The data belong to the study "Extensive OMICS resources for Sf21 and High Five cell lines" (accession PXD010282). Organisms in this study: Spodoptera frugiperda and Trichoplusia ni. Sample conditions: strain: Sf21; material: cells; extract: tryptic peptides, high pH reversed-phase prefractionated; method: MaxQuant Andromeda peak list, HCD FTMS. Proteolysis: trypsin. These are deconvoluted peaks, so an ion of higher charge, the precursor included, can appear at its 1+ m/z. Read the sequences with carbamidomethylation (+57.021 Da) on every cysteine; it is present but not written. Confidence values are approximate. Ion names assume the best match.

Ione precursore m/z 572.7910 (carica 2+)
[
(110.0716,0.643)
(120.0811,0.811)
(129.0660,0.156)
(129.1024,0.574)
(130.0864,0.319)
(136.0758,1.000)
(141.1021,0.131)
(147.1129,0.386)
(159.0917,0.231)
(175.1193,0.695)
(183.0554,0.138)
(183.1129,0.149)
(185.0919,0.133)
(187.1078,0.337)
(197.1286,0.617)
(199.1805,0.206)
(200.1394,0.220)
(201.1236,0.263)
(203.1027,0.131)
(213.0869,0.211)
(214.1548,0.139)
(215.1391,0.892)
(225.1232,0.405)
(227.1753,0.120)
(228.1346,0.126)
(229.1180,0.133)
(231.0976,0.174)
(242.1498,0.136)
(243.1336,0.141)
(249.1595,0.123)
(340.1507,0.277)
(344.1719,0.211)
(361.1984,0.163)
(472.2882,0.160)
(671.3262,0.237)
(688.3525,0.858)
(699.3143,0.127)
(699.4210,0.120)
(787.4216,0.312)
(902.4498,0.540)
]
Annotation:
* 175.1193 = y1 +R
* 361.1984 = y2 +W
* 688.3525 = y6
* 787.4216 = y7 +V
* 902.4498 = y8 +D
* 243.1336 = b2 +EL
* 344.1719 = y2-NH3
* 671.3262 = y6-NH3
* 225.1232 = b2-H2O
* 340.1507 = b3-H2O
* 215.1391 = a2
* 159.0917 = Imm-W
Rank 1: ELDVNGGVWR
Confidence: about even, 50%
Next best: EIDVNGGVWR [about even, 50%]
Mass alone cannot separate the I and L versions.
Neutral mass: 1143.567 Da